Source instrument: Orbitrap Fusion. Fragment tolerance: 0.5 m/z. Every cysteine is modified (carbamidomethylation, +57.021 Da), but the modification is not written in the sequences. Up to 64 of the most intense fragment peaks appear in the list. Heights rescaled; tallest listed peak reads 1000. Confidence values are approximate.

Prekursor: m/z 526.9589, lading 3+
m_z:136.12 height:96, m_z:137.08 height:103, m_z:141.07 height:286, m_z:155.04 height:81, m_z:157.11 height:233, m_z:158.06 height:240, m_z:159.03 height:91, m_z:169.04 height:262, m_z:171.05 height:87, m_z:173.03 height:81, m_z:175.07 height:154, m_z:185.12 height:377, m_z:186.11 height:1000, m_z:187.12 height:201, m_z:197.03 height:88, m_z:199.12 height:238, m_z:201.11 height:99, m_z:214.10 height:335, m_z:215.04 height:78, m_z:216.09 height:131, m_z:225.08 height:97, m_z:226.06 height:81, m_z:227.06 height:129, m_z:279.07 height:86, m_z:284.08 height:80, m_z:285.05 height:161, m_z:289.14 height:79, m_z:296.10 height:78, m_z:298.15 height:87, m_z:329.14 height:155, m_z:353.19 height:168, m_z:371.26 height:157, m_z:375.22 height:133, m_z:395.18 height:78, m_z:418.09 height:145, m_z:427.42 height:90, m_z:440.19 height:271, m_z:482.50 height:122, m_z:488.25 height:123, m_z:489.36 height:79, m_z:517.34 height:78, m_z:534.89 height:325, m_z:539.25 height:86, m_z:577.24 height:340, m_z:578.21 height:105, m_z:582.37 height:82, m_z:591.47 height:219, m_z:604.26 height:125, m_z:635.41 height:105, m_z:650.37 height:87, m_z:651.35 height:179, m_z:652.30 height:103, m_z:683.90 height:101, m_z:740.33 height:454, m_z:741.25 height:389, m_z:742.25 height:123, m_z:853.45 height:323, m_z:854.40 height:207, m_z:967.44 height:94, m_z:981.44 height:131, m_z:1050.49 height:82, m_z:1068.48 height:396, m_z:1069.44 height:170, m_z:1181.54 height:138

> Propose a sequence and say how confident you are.
NVALLSQLYHSPAR[Label:13C(6)15N(4)]
Match confidence: 99%
Lower-ranked matches: -

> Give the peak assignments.
mz,ion
136.12,immonium Y
185.12,y1
186.11,a2
197.03,b2-NH3
214.10,b2
285.05,b3
289.14,y5(2+)
353.19,y3
427.42,y7(2+)
440.19,y4
534.89,y9(2+)
577.24,y5
578.21,y5 iso1
582.37,y10-H2O(2+)
591.47,y10(2+)
740.33,y6
853.45,y7
854.40,y7 iso1
981.44,y8
1050.49,y9-H2O
1068.48,y9
1069.44,y9 iso1
1181.54,y10

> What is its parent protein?
ELAV-like protein 1 (ELAVL1, Q15717), residues 192 to 205.

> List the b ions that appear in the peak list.
b2 and b3.